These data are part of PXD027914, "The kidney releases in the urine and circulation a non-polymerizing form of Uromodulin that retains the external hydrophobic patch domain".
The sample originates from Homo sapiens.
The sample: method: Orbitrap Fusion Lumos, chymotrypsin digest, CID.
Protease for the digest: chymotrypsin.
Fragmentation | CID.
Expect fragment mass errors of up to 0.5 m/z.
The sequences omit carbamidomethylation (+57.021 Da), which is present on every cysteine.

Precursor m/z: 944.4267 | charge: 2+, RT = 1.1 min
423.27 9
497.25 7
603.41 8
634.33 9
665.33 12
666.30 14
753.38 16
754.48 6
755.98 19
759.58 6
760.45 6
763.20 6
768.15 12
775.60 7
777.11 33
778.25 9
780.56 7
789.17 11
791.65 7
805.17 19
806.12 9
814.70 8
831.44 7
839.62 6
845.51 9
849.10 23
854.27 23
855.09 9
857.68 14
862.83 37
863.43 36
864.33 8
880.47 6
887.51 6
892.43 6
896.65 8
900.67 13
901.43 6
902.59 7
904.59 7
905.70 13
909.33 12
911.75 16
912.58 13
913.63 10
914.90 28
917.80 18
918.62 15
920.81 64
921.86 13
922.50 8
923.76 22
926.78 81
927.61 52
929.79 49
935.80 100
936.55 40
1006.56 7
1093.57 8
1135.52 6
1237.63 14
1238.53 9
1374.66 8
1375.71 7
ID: SSHGQHGSGSGRSSSRGPY (confident, 99%)
Error: +1.1 ppm | Share of listed intensity explained: 27% | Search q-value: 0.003 | Source protein: Hornerin (HRNR, Q86YZ3) | Precursor neutral mass: 1886.839 Da
Identified fragments: 497.25 (b(5)) | 634.33 (b(6)) | 666.30 (y(6)) | 753.38 (y(7)) | 754.48 (y(7) M+1) | 777.11 (b(16)++) | 789.17 (y(16)++) | 857.68 (y(17)++) | 892.43 (y(8)-NH3) | 909.33 (y(8)) | 922.50 (b(10)) | 935.80 (p-H2O++) | 1093.57 (y(11)-NH3) | 1135.52 (b(12)) | 1237.63 (y(13)-NH3) | 1238.53 (y(13)-NH3 M+1) | 1374.66 (y(14)-NH3) | 1375.71 (y(14)-NH3 M+1)